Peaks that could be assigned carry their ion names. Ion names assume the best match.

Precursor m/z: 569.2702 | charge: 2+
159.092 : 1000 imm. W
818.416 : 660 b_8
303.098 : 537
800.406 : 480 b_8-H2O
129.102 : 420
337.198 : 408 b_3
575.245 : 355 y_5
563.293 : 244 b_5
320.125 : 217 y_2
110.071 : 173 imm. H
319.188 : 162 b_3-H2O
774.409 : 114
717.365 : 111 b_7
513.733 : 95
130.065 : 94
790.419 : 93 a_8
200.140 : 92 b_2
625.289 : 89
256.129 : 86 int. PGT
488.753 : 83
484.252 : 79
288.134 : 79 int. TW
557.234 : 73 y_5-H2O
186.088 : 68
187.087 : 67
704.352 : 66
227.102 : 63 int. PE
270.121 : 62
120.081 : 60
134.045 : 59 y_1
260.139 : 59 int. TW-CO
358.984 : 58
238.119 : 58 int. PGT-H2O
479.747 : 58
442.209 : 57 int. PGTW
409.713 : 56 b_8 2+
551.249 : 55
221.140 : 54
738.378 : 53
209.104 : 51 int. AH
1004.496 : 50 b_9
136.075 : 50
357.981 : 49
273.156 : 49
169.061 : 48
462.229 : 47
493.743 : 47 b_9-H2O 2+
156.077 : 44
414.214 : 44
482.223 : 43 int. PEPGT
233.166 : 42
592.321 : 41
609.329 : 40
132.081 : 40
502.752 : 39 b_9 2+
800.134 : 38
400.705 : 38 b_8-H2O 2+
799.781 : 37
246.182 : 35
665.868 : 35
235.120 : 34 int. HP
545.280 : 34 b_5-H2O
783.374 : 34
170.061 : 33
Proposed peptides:
* KAHPEPGTWD, probability 99%
Modified residues: none
Chemical formula: C51H72N14O16
Calculated monoisotopic mass: 1136.5251 Da
Intensity explained: 64%
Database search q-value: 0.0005
From protein: Sulfotransferase 1A3 (SULT1A3, P0DMM9)
Location: 147-156
Organism: Homo sapiens
Observed mass: 1136.526 Da

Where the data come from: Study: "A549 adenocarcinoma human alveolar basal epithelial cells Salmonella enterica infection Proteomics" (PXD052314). Species listed for the study: Escherichia coli and Homo sapiens. Recorded for this sample: strain: A549; material: cells. No protease was added before measurement. MS/MS on Orbitrap Exploris 480, fragmentation by HCD.